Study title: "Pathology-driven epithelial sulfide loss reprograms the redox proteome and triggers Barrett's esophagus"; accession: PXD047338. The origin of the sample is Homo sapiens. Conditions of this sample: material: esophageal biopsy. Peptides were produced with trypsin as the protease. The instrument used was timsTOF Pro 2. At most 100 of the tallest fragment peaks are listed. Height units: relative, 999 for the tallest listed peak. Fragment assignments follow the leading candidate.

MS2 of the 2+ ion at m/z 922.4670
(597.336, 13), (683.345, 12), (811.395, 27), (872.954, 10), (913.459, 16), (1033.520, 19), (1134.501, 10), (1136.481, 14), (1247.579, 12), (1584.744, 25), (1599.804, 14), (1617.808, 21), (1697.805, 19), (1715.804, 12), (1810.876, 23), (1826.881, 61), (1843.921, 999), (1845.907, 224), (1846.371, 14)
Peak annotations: y6 at 683.345, y7 +Q at 811.395, y10 +SVD(+21.98) at 1134.501, y11 +I at 1247.579, b5 at 597.336, b9 at 1033.520, b14 at 1584.744, b15 +L at 1697.805, y14-NH3 at 1599.804, precursor-H2O²⁺ at 913.459, precursor at 1843.921
Peptide call: VQQLQISVDQHGDNLK with a sodium ion in place of a proton (+21.982 Da) (unlocalised)
Chance of being right: 0.40
Other possibilities: none of these 0.60